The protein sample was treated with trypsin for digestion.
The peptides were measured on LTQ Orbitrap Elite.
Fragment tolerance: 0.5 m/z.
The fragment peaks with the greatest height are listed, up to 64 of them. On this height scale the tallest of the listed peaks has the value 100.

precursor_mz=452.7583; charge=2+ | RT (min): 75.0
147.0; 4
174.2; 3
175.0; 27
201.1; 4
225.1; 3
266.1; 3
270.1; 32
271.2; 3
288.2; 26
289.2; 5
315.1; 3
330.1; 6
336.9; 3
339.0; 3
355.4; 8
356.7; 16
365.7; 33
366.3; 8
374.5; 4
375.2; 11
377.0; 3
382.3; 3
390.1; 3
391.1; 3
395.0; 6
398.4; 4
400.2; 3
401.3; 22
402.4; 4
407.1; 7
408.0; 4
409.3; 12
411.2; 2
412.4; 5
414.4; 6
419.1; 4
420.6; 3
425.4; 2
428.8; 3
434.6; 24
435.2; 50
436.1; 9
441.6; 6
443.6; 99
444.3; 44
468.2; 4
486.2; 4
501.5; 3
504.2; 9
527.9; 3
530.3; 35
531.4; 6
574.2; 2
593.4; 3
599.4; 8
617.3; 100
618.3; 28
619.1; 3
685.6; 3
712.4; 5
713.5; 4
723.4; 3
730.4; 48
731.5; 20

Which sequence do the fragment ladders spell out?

The neutral mass of the precursor (m/z 452.7583, 2+) is 903.502 Da.

Beginning at water plus a proton (19.018), read the y ions from the C-terminus:
y ion 401.3: +382.3 = an unresolved gap
y ion 530.3: +129.0 = E
y ion 617.3: +87.0 = S
y ion 730.4: +113.1 = L/I
Taking the last y ion from MH+ leaves 174.1 = tentatively S + S

b series | from N-terminus | start H+ (1.007):
b ion 375.2: +374.2 = an unresolved gap
b ion 504.2: +129.0 = E
Whole peptide (MH+, less water) minus the last b ion: 382.3 = an unresolved gap

These singly charged ions give only part of the sequence: {174.1}LSE{382.3}. L is written for L/I.

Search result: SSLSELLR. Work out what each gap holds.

The gap of 174.1 is SS, calculated 174.064.
The gap of 382.3 is LLR, calculated 382.269.
The peptide's calculated mass is 903.503 Da.

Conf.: secure, 99%
Fragment annotation: 147.0 is a2 | 175.0 is b2 or y1 | 270.1 is b3-H2O or y2-H2O | 288.2 is y2 or b3 | 356.7 is y6-H2O++ | 365.7 is y6++ | 375.2 is b4 | 401.3 is y3 | 402.4 is y3 isotope | 409.3 is y7++ | 443.6 is prec-H2O++ | 486.2 is b5-H2O | 504.2 is b5 | 530.3 is y4 | 531.4 is y4 isotope | 617.3 is y5 | 618.3 is y5 isotope | 730.4 is y6 | 731.5 is y6 isotope